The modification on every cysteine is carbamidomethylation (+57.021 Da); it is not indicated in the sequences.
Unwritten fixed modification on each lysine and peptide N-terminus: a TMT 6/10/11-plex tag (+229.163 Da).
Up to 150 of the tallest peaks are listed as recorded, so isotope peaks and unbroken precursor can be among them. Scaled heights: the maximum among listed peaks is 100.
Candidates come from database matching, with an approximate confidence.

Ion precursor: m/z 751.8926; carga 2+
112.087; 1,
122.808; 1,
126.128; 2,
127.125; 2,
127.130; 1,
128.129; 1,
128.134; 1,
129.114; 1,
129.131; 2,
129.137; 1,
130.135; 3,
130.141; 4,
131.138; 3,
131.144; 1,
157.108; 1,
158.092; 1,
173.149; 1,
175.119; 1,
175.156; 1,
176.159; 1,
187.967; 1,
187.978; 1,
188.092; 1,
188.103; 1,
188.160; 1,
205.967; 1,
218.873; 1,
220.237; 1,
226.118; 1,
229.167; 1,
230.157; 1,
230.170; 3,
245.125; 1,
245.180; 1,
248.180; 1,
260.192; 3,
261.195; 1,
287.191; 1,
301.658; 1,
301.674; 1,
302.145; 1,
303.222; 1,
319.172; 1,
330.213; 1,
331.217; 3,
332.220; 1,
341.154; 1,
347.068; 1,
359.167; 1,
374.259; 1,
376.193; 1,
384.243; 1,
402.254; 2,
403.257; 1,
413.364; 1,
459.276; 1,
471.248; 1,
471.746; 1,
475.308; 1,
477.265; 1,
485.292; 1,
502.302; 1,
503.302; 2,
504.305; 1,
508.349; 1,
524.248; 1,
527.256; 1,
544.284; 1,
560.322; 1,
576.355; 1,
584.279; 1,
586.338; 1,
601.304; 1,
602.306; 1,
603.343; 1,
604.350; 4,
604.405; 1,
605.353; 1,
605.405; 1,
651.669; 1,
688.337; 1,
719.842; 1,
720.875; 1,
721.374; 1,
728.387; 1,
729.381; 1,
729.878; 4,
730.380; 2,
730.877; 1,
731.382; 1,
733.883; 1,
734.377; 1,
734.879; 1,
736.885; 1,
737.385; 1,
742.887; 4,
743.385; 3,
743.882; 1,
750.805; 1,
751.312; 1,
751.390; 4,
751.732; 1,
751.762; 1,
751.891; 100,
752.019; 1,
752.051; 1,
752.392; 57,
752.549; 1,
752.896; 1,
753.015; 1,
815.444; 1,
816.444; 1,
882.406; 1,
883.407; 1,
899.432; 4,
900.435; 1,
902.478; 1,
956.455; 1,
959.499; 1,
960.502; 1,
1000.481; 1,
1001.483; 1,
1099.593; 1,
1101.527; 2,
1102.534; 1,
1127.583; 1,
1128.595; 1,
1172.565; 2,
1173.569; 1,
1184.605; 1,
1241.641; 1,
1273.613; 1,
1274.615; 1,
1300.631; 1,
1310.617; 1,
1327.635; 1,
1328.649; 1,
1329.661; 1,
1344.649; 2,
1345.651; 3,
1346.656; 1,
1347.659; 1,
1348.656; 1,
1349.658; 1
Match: TATTPNSGPAGGSR
Match confidence: firm, 99%
Could also be: nothing close
Formula: C58[13C]4H104N19[15N]O23
Monoisotopic mass: 1501.7688 Da
Precursor mass error: +1.2 ppm
Observed mass: 1501.771 Da
Order not shown by the fragments: P5-N6, P9-A10
Annotated peaks:
y_1	175.119
y_3	319.172
y_4	376.193
y_6	544.284
y_7	601.304
y_8	688.337
y_10	899.432
y_11	1000.481
y_12	1101.527
y_13	1172.565
b_1	331.217
b_2	402.254
b_3	503.302
b_4	604.350
b_6	815.444
b_7	902.478
b_8	959.499
b_10	1127.583
b_11	1184.605
b_12	1241.641
y_1-H2O	157.108
y_1-NH3	158.092
y_2-NH3	245.125
y_3-NH3	302.145
y_4-NH3	359.167
y_6-NH3	527.256
y_7-NH3	584.279
y_10-NH3	882.406
b_2-H2O	384.243
b_3-H2O	485.292
b_4-H2O	586.338
a_1	303.222
a_2	374.259
a_3	475.308
a_4	576.355
a_10	1099.593
p-H2O 2+	742.887
p 2+	751.891
int. GPA	226.118
int. PNSGPA	524.248
imm. R-NH3	112.087
imm. R	129.114
whole tag	230.170
reporter ion	126.128
reporter ion	127.125
reporter ion	127.130
reporter ion	128.129
reporter ion	128.134
reporter ion	129.131
reporter ion	129.137
reporter ion	130.135
reporter ion	130.141
reporter ion	131.138
reporter ion	131.144
b_1 iso1	332.220
b_2 iso1	403.257
b_3 iso1	504.305
y_7 iso1	602.306
b_4 iso1	605.353
p-H2O 2+ iso1	743.385
p-H2O 2+ iso2	743.882
p 2+ iso1	752.392
p 2+ iso2	752.896
b_6 iso1	816.444
y_10-NH3 iso1	883.407
y_10 iso1	900.435
b_8 iso1	960.502
y_11 iso1	1001.483
y_12 iso1	1102.534
b_10 iso1	1128.595
y_13 iso1	1173.569

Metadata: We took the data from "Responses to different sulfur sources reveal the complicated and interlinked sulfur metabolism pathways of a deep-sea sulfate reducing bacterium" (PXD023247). Sample source (organism): Oceanidesulfovibrio marinus. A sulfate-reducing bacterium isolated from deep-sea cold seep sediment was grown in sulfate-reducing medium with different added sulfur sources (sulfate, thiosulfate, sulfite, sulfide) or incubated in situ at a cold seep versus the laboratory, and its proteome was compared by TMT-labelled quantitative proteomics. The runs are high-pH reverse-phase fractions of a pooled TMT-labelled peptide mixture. Conditions of this sample: run type: fraction series; strain: CS1; material: cells. The proteins were cleaved with trypsin. Fragmentation by HCD; spectra measured on Q Exactive Plus.